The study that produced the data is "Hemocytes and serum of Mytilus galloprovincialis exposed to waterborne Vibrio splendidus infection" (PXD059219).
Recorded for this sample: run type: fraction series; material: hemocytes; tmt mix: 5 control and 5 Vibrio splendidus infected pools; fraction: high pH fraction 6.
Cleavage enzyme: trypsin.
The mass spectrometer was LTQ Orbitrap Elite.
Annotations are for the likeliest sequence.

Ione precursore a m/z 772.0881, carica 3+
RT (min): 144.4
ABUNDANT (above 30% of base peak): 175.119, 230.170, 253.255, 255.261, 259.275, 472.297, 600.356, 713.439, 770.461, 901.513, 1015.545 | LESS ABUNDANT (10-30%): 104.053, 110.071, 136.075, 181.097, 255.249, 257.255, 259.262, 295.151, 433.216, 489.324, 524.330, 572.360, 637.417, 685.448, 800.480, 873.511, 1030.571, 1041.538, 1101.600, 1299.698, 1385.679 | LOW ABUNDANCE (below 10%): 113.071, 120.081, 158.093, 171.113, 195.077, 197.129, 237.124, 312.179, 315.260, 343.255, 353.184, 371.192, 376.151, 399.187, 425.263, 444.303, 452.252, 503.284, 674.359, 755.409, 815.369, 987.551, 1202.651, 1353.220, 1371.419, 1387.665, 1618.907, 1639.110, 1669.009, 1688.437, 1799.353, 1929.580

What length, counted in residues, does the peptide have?
Number of residues: 18.

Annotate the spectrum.
y1 +R at 175.12 | y2 +H at 312.18 | y3 +L at 425.26 | y4 +V at 524.33 | y5 +L at 637.42 | y6 +Y at 800.48 | y8 +ET at 1030.57 | y9 +A at 1101.60 | y10 +T at 1202.65 | y11 +P at 1299.70 | b1 +(tmt)-L at 343.26 | b2 +E at 472.30 | b3 +Q at 600.36 | b4 +I at 713.44 | b5 +G at 770.46 | b7 +MN at 1015.55 | y1-17 at 158.09 | y2-17 at 295.15 | a1 at 315.26 | a2 at 444.30 | a3 at 572.36 | a4 at 685.45 | a7 at 987.55 | int. IG at 171.11 | int. EQI-18 at 353.18 | int. EQI at 371.19 | int. PTAE at 399.19 | M immonium at 104.05 | H immonium at 110.07 | Y immonium at 136.08 | whole tag at 230.17

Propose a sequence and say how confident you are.
(tmt)-LEQIGMNPTAETYLVLHR (99%)

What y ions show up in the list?
y1, y2, y3, y4, y5, y6, y8, y9, y10 and y11.

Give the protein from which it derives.
Uncharacterized protein (MGAL_10B087404, A0A8B6FSV1), residues 161 to 178.